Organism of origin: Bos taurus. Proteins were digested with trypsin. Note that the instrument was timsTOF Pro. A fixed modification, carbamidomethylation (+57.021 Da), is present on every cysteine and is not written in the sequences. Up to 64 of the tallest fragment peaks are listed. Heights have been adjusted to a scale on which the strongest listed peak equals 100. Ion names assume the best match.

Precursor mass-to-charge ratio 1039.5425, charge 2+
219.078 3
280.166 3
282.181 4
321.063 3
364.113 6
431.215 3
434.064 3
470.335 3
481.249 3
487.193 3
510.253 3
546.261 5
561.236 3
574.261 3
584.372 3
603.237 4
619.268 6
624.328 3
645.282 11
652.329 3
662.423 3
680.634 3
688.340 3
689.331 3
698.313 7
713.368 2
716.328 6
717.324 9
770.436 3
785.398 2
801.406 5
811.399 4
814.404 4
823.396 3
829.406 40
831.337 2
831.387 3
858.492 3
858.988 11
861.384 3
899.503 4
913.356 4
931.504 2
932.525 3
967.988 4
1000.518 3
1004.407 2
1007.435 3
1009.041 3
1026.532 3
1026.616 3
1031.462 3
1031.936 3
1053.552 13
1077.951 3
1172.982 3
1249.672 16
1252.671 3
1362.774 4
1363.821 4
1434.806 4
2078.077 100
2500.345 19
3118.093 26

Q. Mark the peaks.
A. [(470.335, "y4+"), (584.372, "y5+ +N"), (770.436, "y7+ +EG"), (1053.552, "y10+ +PGE"), (1249.672, "y12+ +PV"), (1362.774, "y13+ +L"), (931.504, "y18++"), (364.113, "b3+ +SEM[+15.9949]"), (574.261, "b5+ +PL"), (645.282, "b6+ +A"), (716.328, "b7+ +A"), (829.406, "b8+ +L"), (899.503, "y18-CH4SO++"), (510.253, "b5-CH4SO+"), (652.329, "b7-CH4SO+"), (698.313, "b7-H2O+"), (811.399, "b8-H2O+"), (2078.077, "prec+"), (282.181, "internal PLA")]

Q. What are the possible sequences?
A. SEM[+15.9949]PLAALPVPGEEGNPLLK
Probability: 99%
Alternatives: none